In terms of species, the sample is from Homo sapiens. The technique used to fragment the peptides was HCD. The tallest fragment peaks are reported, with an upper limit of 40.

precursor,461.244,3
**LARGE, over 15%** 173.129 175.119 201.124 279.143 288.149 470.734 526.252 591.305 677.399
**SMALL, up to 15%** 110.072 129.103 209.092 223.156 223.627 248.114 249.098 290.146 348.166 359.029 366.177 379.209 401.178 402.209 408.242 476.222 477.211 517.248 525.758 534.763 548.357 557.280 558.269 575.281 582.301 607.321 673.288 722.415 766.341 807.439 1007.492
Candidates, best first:
1. SLLQHIDERDR (firm, 99%)
PTMs: none
Intensity explained: 76%
Bond coverage: 7 of 10
Species: Homo sapiens
What each peak is: {"y1": 175.12, "y2": 290.15, "y3(2+)": 223.63, "y4(2+)": 288.15, "y7(2+)": 470.73, "y8(2+)": 534.76, "y9(2+)": 591.31, "b2": 201.12, "b7": 807.44, "y4-18": 557.28, "y4-17": 558.27, "y4-18(2+)": 279.14, "y5-17": 673.29, "y8-18(2+)": 525.76, "y8-17(2+)": 526.25, "y9-18(2+)": 582.30, "a2": 173.13, "internal HID": 366.18, "internal LQH": 379.21, "internal DER": 401.18, "imm(H)": 110.07}